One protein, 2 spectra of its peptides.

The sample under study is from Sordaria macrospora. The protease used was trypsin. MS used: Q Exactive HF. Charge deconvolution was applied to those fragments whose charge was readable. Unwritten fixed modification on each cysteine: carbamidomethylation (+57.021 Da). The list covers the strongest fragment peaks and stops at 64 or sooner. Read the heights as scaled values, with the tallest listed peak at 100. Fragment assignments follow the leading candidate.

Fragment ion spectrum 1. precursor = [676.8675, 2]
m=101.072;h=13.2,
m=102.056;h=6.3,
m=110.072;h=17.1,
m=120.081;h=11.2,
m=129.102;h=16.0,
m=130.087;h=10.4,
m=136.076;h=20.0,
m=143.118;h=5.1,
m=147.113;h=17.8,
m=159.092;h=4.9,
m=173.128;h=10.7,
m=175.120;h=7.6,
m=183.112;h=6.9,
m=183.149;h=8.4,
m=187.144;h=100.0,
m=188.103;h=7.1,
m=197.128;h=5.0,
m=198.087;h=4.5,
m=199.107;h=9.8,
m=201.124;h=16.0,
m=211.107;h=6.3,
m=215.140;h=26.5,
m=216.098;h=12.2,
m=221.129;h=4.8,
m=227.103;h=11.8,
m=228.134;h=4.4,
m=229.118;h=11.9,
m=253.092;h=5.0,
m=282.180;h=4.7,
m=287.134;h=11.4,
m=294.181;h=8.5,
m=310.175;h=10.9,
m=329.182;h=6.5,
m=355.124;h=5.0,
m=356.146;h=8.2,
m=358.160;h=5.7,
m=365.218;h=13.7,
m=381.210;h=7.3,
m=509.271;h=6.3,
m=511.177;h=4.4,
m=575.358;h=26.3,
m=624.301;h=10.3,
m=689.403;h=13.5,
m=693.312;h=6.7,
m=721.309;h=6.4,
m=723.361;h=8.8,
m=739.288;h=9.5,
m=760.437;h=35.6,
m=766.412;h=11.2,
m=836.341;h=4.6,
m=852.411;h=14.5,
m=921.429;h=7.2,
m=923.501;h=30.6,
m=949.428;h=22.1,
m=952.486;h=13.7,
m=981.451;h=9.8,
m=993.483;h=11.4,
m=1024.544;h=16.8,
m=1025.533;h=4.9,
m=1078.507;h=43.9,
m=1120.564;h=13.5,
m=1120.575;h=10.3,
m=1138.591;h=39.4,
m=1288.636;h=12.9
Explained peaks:
| m/z | ion |
|---|---|
| 120.081 | imm(F) |
| 129.102 | y1-H2O |
| 130.087 | y1-NH3 |
| 136.076 | imm(Y) |
| 147.113 | y1 |
| 187.144 | a2 |
| 188.103 | internal NT-CO |
| 197.128 | b2-H2O |
| 198.087 | internal NT-H2O |
| 215.140 | b2 |
| 216.098 | internal NT |
| 228.134 | internal LN |
| 282.180 | internal PIA |
| 294.181 | y2 |
| 329.182 | b3 |
| 365.218 | y3 |
| 575.358 | y5 |
| 689.403 | y6 |
| 760.437 | y7 |
| 923.501 | y8 |
| 1024.544 | y9 |
| 1120.575 | y10-H2O |
| 1138.591 | y10 |
Possible sequences:
  TLNTYANPIAFK, probability 0.99

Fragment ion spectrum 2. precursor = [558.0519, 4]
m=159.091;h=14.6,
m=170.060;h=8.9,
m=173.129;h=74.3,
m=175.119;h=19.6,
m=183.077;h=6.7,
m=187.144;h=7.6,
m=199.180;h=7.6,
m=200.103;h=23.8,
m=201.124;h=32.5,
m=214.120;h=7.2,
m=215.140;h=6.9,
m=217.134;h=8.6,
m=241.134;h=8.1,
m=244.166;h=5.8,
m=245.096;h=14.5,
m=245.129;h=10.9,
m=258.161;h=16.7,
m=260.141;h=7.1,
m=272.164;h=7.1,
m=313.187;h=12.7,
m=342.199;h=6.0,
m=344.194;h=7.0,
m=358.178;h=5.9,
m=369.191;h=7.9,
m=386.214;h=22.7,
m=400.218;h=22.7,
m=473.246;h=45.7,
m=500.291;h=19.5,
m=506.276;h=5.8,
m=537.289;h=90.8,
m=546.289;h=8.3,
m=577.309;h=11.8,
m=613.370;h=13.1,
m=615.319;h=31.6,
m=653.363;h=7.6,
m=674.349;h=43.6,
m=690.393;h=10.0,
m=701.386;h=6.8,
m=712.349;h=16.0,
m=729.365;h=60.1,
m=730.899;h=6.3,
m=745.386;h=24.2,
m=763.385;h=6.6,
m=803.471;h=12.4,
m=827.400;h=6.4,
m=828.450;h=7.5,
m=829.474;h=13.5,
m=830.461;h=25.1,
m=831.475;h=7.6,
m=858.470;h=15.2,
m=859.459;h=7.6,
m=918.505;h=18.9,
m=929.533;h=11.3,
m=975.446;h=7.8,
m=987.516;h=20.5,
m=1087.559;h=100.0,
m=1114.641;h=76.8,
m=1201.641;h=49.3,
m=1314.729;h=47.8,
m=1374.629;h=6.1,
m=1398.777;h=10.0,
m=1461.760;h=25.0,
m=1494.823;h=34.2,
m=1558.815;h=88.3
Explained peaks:
| m/z | ion |
|---|---|
| 173.129 | a2 |
| 175.119 | y1 |
| 187.144 | internal LT-CO |
| 200.103 | internal AQ |
| 201.124 | b2 |
| 215.140 | internal LT |
| 244.166 | a3 |
| 245.096 | internal PM(ox) |
| 313.187 | internal LAQ |
| 358.178 | internal PM(ox)L |
| 400.218 | b4 |
| 537.289 | y4 |
| 653.363 | b7-H2O |
| 674.349 | y5 |
| 745.386 | y6 |
| 858.470 | y7 |
| 987.516 | y8 |
| 1201.641 | y10 |
| 1314.729 | y11 |
| 1461.760 | y12 |
| 1494.823 | y13-CH4SO |
| 1558.815 | y13 |
Possible sequences:
  SLAQIASPM(ox)LLTELAHPQHR, probability 0.98

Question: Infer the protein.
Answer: Major facilitator superfamily (MFS) profile domain-containing protein (SMACR_08038, A0A8S8ZRH2).

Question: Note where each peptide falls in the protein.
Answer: SLAQIASPMLLTELAHPQHR (147-166), TLNTYANPIAFK (440-451).

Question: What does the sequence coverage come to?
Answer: Coverage by residue: 32 of 530 (6%).